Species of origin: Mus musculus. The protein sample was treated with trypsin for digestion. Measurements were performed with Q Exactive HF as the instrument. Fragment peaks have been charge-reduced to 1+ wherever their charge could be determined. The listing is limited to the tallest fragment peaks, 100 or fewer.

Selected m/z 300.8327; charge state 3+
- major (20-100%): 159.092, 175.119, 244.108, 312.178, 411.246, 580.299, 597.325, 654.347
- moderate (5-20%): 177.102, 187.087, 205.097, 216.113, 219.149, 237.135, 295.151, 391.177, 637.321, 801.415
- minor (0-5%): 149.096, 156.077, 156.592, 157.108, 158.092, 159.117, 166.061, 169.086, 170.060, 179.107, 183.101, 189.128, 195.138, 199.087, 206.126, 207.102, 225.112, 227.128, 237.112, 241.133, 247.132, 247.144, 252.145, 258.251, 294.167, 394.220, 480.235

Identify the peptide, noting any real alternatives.
VFGWVHR 0.99

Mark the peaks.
[(156.592, "y2²⁺"), (157.108, "y1-H2O"), (158.092, "y1-NH3"), (159.092, "immonium W"), (175.119, "y1"), (177.102, "internal FG-CO"), (205.097, "internal FG"), (206.126, "y3²⁺"), (216.113, "internal GW-CO"), (219.149, "a2"), (237.135, "internal VH"), (244.108, "internal GW"), (247.144, "b2"), (294.167, "y2-H2O"), (295.151, "y2-NH3"), (312.178, "y2"), (391.177, "internal FGW"), (394.220, "y3-NH3"), (411.246, "y3"), (480.235, "internal GWVH"), (580.299, "y4-NH3"), (597.325, "y4"), (637.321, "y5-NH3"), (654.347, "y5"), (801.415, "y6")]

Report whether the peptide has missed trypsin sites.
None present.

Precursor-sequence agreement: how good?
We calculate m/z 300.8328, so the error is -0.4 ppm.